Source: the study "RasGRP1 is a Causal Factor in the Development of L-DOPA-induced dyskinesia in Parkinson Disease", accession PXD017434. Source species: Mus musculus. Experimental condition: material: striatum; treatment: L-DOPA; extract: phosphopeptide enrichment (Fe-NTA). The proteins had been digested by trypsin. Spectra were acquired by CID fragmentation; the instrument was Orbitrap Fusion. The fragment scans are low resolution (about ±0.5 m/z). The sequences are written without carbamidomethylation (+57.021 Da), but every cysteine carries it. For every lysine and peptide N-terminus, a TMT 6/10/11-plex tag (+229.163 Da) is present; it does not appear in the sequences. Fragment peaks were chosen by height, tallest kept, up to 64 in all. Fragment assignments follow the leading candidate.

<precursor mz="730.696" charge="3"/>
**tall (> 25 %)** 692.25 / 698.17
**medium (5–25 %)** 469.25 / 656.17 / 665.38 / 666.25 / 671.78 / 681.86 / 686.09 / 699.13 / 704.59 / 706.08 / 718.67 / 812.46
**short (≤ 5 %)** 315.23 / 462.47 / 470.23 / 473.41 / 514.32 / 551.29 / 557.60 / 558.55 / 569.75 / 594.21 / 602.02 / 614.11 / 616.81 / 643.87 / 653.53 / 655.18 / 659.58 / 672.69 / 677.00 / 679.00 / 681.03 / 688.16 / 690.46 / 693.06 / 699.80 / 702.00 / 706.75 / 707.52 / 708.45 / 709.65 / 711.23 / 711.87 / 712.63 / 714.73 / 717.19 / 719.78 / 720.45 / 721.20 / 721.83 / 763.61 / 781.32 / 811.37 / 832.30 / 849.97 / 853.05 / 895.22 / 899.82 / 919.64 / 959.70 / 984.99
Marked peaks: 315.23 y3^2 +PKR; 720.45 y11^2; 812.46 y13^2 +PS; 469.25 b3-98; 698.17 p-98^3; 470.23 b3-98 M+1
Candidates, best first: {"VAS[Phospho]PSQGQVGSSS[Phospho]PKR": "likely", "VAS[Phospho]PSQGQVGS[Phospho]SSPKR": "long shot", "VAS[Phospho]PSQGQVGSS[Phospho]SPKR": "long shot"}
The peaks do not settle the modification site.
Taxon: Mus musculus
Precursor neutral mass: 2189.066 Da